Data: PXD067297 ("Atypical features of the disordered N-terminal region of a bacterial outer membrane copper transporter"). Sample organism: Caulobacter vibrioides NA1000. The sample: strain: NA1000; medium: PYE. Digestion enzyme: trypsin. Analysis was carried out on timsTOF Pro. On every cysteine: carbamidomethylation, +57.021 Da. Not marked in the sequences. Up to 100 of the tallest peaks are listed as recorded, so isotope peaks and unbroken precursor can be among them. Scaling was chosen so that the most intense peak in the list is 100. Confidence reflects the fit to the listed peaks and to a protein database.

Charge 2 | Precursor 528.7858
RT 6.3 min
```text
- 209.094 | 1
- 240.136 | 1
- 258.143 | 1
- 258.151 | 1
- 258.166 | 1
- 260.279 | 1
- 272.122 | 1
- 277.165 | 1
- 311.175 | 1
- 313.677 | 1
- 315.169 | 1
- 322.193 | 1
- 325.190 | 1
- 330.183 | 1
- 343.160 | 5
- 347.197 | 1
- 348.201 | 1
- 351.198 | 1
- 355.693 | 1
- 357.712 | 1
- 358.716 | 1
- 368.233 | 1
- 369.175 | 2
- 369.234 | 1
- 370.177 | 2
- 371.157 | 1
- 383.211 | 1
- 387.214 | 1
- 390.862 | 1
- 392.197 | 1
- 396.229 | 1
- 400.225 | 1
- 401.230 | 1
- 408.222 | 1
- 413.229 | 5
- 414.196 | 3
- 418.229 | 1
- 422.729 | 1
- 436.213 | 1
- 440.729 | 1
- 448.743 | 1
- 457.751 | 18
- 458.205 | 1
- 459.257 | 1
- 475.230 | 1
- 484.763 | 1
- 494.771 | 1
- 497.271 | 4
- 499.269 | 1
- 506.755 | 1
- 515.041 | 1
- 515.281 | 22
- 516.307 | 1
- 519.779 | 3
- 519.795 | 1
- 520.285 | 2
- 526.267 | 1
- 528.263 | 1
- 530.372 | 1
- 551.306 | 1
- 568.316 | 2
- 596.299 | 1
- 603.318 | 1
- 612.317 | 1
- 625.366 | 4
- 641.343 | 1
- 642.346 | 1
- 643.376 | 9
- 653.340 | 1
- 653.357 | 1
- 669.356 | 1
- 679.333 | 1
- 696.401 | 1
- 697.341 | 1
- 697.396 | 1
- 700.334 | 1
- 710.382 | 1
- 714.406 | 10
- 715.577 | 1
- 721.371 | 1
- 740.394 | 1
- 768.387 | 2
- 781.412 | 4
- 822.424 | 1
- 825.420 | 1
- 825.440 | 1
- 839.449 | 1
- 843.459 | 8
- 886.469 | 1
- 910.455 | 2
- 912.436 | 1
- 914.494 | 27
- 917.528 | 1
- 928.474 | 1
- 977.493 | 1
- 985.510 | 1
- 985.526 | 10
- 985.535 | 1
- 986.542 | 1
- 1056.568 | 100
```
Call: AAAEAKPAAEK
Confidence: almost certain, 99%
PTMs: none
Molecular formula: C45H77N13O16
Calculated mass: 1055.5611 Da
Bonds covered: 10 of 10
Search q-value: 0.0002
Protein's organism: Caulobacter vibrioides
Neutral mass: 1055.557 Da
Cleavage: one end was not made by the enzyme
Order not fixed by the main ion series: none
Peaks accounted for:
- y3, 347.197
- y4, 418.229
- y5, 515.281
- y5^2+, 258.143
- y6, 643.376
- y6^2+, 322.193
- y7, 714.406
- y7^2+, 357.712
- y8, 843.459
- y9, 914.494
- y9^2+, 457.751
- y10, 985.526
- b4, 343.160
- b5, 414.196
- b8, 710.382
- b8^2+, 355.693
- b9, 781.412
- b10, 910.455
- y5-18, 497.271
- y6-18, 625.366
- y6-17^2+, 313.677
- y7-18, 696.401
- y8-18, 825.440
- y8-18^2+, 413.229
- y9-18^2+, 448.743
- b7-18^2+, 311.175
- p-18^2+, 519.779
- p, 1056.568
- AAE internal, 272.122
- PAAE internal, 369.175
- p-18^2+ iso1, 520.285